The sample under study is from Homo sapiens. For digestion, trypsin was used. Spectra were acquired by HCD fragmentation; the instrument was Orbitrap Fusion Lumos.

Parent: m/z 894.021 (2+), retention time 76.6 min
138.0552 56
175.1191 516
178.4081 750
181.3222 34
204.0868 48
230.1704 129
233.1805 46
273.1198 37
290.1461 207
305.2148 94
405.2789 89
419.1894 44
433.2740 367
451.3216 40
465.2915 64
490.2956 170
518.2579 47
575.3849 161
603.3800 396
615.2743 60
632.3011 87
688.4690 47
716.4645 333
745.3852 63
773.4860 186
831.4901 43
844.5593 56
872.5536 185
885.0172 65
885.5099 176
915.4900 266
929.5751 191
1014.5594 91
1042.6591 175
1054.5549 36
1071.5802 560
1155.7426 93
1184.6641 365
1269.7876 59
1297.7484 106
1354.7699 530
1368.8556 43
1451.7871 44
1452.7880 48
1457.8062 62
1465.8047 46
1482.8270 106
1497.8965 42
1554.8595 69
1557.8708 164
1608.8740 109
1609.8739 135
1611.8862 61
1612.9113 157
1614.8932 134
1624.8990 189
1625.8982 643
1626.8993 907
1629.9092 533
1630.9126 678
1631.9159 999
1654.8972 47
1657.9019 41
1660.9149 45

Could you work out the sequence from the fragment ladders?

The 2+ precursor ion, m/z 894.021, has neutral mass 1786.027 Da.

Reading the y ions from the C-terminus, with water plus a proton (19.018) as the start:
y1 175.1191: +156.1013 = R
y2 290.1461: +115.0270 = D
y3 419.1894: +129.0433 = E
y4 518.2579: +99.0685 = V
y5 632.3011: +114.0432 = N
y6 745.3852: +113.0841 = L/I
y8 915.4900: +170.1048 = possibly A + V, or G + L/I (order not shown)
y9 1014.5594: +99.0694 = V
y10 1071.5802: +57.0208 = G
y11 1184.6641: +113.0839 = L/I
y12 1297.7484: +113.0843 = L/I
y13 1354.7699: +57.0215 = G
Subtracting the last y ion from MH+: 432.26 = Q with the terminal +304.21

Reading from the N-terminal end, the b series starts at a proton (1.007):
b1 433.2740: +432.2667 = Q with the terminal +304.21
b2 490.2956: +57.0216 = G
b3 603.3800: +113.0844 = L/I
b4 716.4645: +113.0845 = L/I
b5 773.4860: +57.0215 = G
b6 872.5536: +99.0676 = V
b7 929.5751: +57.0215 = G
b8 1042.6591: +113.0840 = L/I
b9 1155.7426: +113.0835 = L/I
b10 1269.7876: +114.0450 = N
b11 1368.8556: +99.0680 = V
b12 1497.8965: +129.0409 = E
b13 1612.9113: +115.0148 = D
Taking water and the last b ion from MH+ leaves 156.11 = R

Assigned peptide (+304.21)-QGLIGVGLINVEDR, theoretical mass 1786.027 Da. These steps cannot tell L from I.

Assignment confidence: 99%
Peak labels: y10 at 1071.58, y13 at 1354.77, y1 at 175.12, b3 at 603.38, b1 at 433.27, y11 at 1184.66, b4 at 716.46, y8 at 915.49, y2 at 290.15, b7 at 929.58, b5 at 773.49, b6 at 872.55, precursor-NH3(2+) at 885.51, b8 at 1042.66, b2 at 490.30, a3 at 575.38, b13 at 1612.91, y12 at 1297.75, tag ion at 305.21, b9 at 1155.74, y9 at 1014.56, a1 at 405.28, y5 at 632.30, precursor-H2O(2+) at 885.02, y6 at 745.39, y5-NH3 at 615.27, b10 at 1269.79, a6 at 844.56, y4 at 518.26, a4 at 688.47, y3 at 419.19, b11 at 1368.86, b12 at 1497.90, y2-NH3 at 273.12, y10-NH3 at 1054.55